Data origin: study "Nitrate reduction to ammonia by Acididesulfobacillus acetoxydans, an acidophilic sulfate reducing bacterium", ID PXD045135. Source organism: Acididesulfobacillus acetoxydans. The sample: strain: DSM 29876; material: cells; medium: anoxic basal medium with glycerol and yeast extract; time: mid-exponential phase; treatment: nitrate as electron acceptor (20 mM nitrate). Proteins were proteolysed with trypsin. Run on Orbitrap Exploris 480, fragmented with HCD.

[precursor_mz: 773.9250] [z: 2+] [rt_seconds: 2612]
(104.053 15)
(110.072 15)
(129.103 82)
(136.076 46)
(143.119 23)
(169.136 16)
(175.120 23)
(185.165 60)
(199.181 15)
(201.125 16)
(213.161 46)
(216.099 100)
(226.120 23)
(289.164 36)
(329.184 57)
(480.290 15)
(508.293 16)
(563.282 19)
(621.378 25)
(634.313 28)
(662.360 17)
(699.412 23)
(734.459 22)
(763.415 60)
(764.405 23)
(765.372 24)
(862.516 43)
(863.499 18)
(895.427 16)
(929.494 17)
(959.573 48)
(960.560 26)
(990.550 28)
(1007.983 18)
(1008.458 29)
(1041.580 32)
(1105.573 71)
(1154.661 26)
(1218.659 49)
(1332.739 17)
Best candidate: SQLLDQVTM[+15.9949]LLGGR
Confidence: very high, 99%
Mods: oxidation on M9
Chemical formula: C65H115N19O22S
Mass error: +11.0 ppm
Bond coverage: 7 of 13
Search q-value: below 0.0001
Protein match: ATP-dependent zinc metalloprotease FtsH (ftsH, A0A8S0W6J9)
Taxon: Acididesulfobacillus acetoxydans
Precursor neutral mass: 1545.835 Da
Order not shown by the fragments: S1-Q2, Q6-V7, T8-L11
Marked peaks: 175.120: y1, 289.164: y3, 763.415: y7, 990.550: y9, 1105.573: y10, 1218.659: y11, 216.099: b2, 329.184: b3, 1041.580: y10-CH4SO, 1154.661: y11-CH4SO, 104.053: Imm-M